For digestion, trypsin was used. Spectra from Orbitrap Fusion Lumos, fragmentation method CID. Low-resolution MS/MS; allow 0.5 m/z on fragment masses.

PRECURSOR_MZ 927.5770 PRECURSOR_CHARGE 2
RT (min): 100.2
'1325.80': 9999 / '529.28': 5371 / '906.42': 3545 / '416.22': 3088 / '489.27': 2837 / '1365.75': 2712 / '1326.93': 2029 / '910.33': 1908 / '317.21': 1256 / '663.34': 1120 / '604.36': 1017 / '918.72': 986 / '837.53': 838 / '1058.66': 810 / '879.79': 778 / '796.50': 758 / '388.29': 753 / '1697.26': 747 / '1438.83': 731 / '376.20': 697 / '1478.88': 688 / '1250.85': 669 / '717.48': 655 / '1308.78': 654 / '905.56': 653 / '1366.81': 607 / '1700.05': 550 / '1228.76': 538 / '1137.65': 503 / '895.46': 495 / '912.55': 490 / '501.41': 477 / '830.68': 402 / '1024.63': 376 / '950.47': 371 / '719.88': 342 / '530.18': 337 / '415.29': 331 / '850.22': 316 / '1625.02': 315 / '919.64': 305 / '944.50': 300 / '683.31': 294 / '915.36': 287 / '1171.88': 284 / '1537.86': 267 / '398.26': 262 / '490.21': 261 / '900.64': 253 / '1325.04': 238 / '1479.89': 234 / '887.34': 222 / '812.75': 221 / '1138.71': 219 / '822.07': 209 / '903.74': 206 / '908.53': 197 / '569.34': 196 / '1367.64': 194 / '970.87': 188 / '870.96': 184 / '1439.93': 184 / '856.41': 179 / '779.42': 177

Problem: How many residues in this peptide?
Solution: 13 amino acid residues.

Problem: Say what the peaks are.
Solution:
- 376.20: y1 +K[TMT6plex]
- 489.27: y2 +I
- 604.36: y3 +D
- 717.48: y4 +I
- 944.50: y6 +NI
- 1058.66: y7 +N
- 1228.76: y9 +GL
- 1325.80: y10 +P
- 663.34: y10^2
- 1438.83: y11 +I
- 719.88: y11^2
- 1537.86: y12 +V
- 317.21: b1 +[TMT6plex]-S
- 416.22: b2 +V
- 529.28: b3 +I
- 683.31: b5 +PG
- 796.50: b6 +L
- 1024.63: b8 +NN
- 1137.65: b9 +I
- 1250.85: b10 +I
- 1365.75: b11 +D
- 1478.88: b12 +I
- 1308.78: y10-NH3
- 398.26: b2-H2O
- 388.29: a2
- 501.41: a3
- 918.72: parent-H2O^2
- 490.21: y2 isotope
- 530.18: b3 isotope
- 1138.71: b9 isotope
- 1326.93: y10 isotope
- 1366.81: b11 isotope
- 1439.93: y11 isotope
- 1479.89: b12 isotope

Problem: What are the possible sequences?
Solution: [TMT6plex]-SVIPGLNNIIDIK[TMT6plex]
Estimated confidence: 99%

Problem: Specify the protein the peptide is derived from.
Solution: BPI fold-containing family A member 1 (BPIFA1, Q9NP55), residues 97 to 109.

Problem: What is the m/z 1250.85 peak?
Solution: m/z: 1250.85 | Ion: b10 | Description: the first 10 residues (SVIPGLNNII), charge 1+

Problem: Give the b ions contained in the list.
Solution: b1, b2, b3, b5, b6, b8, b9, b10, b11 and b12.